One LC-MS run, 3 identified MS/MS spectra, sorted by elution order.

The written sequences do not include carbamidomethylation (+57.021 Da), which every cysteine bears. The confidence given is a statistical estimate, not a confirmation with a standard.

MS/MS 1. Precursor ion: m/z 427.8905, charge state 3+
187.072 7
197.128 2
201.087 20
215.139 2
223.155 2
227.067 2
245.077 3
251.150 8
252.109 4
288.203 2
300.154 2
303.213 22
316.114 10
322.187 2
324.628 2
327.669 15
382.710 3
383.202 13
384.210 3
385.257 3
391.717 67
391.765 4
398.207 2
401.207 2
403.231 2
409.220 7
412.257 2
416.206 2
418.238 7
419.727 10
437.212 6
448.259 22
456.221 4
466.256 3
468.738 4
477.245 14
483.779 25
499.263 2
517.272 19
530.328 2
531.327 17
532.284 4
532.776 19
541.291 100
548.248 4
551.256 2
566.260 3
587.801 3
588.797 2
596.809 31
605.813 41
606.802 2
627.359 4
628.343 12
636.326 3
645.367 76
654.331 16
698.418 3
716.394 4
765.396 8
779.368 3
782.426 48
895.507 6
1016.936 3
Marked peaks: 187.072 internal DA; 201.087 b2; 223.155 internal LH-CO; 227.067 internal ED-H2O; 245.077 internal ED; 251.150 internal LH; 252.109 internal HN; 300.154 internal DAL; 303.213 y2; 316.114 b3; 322.187 internal ALH; 382.710 y6-H2O^2; 383.202 y6-NH3^2; 391.717 y6^2; 418.238 y3; 437.212 internal DALH; 448.259 y7^2; 483.779 y8^2; 499.263 internal NLDR; 531.327 y4; 532.284 y9-H2O^2; 532.776 y9-NH3^2; 541.291 y9^2; 596.809 y10-H2O^2; 605.813 y10^2; 627.359 y5-H2O; 628.343 y5-NH3; 645.367 y5; 765.396 y6-NH3; 782.426 y6; 895.507 y7
Best match: AEDALHNLDRK
Conf.: almost certain
Formula: C53H88N18O19

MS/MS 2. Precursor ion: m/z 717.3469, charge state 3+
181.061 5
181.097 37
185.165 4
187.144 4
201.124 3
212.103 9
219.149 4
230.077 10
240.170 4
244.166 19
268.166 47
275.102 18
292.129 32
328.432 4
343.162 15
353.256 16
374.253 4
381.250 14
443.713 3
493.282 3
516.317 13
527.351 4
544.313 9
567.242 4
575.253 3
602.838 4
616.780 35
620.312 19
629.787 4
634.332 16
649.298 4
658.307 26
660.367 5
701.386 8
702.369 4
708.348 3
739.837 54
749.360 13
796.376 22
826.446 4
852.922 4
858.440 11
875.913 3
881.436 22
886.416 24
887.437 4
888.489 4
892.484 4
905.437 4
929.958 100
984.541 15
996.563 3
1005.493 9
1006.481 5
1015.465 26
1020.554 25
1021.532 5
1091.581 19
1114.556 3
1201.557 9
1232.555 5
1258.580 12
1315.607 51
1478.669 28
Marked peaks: 268.166 internal PGL; 275.102 b2-NH3; 292.129 b2; 381.250 internal PGLL; 443.713 y7^2; 544.313 internal PGLLY; 620.312 y17^3; 629.787 y11^2; 634.332 y5; 649.298 y12-H2O^2; 658.307 y12^2; 739.837 y13^2; 749.360 y6; 796.376 y14^2; 852.922 y15^2; 881.436 y16^2; 886.416 y7; 929.958 y17^2; 1015.465 y8; 1201.557 y10; 1258.580 y11; 1315.607 y12; 1478.669 y13
Best match: YQPGLLYGGSVEHDCSVLR
Conf.: almost certain
Formula: C94H144N26O30S

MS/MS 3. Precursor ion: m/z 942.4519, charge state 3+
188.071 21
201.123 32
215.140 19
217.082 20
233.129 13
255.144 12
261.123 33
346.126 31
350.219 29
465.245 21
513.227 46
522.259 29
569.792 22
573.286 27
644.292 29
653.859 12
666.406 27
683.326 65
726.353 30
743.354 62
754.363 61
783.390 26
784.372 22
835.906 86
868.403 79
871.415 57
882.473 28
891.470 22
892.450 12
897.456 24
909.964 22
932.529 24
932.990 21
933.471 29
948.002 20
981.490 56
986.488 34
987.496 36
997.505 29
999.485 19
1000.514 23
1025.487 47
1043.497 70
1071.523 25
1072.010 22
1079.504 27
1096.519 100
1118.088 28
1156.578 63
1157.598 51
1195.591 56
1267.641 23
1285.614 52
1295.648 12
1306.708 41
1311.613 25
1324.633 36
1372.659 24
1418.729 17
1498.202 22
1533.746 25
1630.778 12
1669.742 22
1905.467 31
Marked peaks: 215.140 internal TL; 217.082 internal ES; 346.126 internal ESE; 513.227 y4; 522.259 b9^2; 569.792 b10-H2O^2; 644.292 b5; 683.326 y6; 743.354 b6; 754.363 y7; 868.403 y8; 871.415 b7; 981.490 y9; 1025.487 b9-H2O; 1043.497 b9; 1072.010 b19^2; 1079.504 y10-NH3; 1096.519 y10; 1156.578 b10; 1195.591 y11; 1267.641 b11-H2O; 1285.614 b11; 1324.633 y12; 1372.659 b12; 1669.742 y15
Best match: KEEQEVQATLESEEVDLNAGLHGNW
Conf.: almost certain
Formula: C120H185N33O46

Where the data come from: Sampled organism(s): Homo sapiens. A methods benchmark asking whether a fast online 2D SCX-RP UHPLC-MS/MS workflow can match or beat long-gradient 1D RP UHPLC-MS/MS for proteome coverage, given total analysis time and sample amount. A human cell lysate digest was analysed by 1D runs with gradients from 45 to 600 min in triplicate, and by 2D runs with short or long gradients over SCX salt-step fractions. Sample conditions: run type: fraction series; material: cell lysate tryptic digest; method: 2D SCX-RP UHPLC-MS/MS, long gradients; fraction: SCX 50 mM salt step. Dissociation method: HCD.